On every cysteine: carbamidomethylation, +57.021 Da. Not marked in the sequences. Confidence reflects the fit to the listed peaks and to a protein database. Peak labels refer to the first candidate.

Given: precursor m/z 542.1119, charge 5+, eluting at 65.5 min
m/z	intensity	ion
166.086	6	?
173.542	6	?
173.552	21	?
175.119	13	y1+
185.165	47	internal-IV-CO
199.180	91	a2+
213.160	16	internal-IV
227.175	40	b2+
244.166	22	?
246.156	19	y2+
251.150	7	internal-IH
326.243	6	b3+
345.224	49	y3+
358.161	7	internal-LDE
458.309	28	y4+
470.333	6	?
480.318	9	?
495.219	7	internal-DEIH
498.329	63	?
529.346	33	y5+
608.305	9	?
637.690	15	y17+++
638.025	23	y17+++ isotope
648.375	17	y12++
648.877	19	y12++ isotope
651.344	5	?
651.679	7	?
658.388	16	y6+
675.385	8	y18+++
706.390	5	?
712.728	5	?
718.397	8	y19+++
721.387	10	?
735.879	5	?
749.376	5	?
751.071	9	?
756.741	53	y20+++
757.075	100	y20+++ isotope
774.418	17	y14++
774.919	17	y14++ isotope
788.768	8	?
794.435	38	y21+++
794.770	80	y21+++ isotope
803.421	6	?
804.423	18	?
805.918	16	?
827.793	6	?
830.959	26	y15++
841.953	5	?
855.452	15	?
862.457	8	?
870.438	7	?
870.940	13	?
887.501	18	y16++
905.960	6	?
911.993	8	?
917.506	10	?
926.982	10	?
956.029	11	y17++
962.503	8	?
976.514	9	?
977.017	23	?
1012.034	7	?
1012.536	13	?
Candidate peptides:
1) LIVLDEIHLLHDDRGPVLEALVAR (prob. 99%)
Mods: none | Precursor mass error: +0.1 ppm | Backbone bonds with an ion: 16 of 23 | Protein: U5 small nuclear ribonucleoprotein 200 kDa helicase (Snrnp200, Q6P4T2) | Protein positions: 611-634 | Species: Mus musculus | Measured neutral mass: 2705.523 Da

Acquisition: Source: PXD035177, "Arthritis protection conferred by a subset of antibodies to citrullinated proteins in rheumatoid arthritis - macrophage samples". The sample is from Mus musculus. Sample details: material: macrophage protein extract; treatment: LPS stimulation overnight; dose: 500 ng/ml LPS; extract: immunoprecipitation with biotinylated monoclonal antibody. Proteins were proteolysed with trypsin. Acquired on Orbitrap Fusion Lumos with HCD.